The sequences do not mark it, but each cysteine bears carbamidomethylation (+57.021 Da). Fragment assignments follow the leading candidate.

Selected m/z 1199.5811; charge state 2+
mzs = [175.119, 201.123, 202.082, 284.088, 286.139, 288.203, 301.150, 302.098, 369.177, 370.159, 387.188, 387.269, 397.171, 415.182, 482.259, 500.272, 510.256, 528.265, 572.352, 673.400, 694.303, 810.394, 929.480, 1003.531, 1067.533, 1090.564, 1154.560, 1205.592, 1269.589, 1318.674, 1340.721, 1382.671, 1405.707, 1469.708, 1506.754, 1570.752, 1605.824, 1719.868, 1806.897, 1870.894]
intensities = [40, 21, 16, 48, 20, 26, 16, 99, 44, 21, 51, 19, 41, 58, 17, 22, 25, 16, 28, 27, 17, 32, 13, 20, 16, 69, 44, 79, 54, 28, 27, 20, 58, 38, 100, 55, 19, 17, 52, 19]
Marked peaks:
- y1 +R, 175.119
- y2 +L, 288.203
- y3 +V, 387.269
- y5 +GQ, 572.352
- y6 +T, 673.400
- y9 +GW(kyn)M(ox), 1067.533
- y10 +S, 1154.560
- y11 +D, 1269.589
- y12 +I, 1382.671
- y13 +S, 1469.708
- y14 +T, 1570.752
- y17 +SNV, 1870.894
- b3 +EGD, 302.098
- b4 +L, 415.182
- b5 +I, 528.265
- y9-CH4SO, 1003.531
- y10-CH4SO, 1090.564
- y11-CH4SO, 1205.592
- y12-CH4SO, 1318.674
- y13-CH4SO, 1405.707
- y14-CH4SO, 1506.754
- y15-CH4SO, 1605.824
- y16-CH4SO, 1719.868
- y17-CH4SO, 1806.897
- b3-H2O, 284.088
- b4-H2O, 397.171
- b5-H2O, 510.256
- b8-H2O, 810.394
- a4, 387.188
- a5, 500.272
- internal IS, 201.123
- internal SN, 202.082
- internal GDL, 286.139
- internal SNV, 301.150
Ranking:
  EGDLISNVTSIDSGW(kyn)M(ox)TGQVLR, 90%
Calculated mass: 2397.1482 Da | Share of listed intensity explained: 90% | Bond coverage: 14 of 21 | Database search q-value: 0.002 | Measured neutral mass: 2397.148 Da

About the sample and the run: The study's record names Spodoptera frugiperda and Trichoplusia ni. The sample: strain: Sf21; material: cells; extract: tryptic peptides, high pH reversed-phase prefractionated; method: MaxQuant Andromeda peak list, HCD FTMS. Proteins were subjected to digestion with trypsin. Where isotope peaks gave a fragment's charge, it was converted to its singly charged m/z.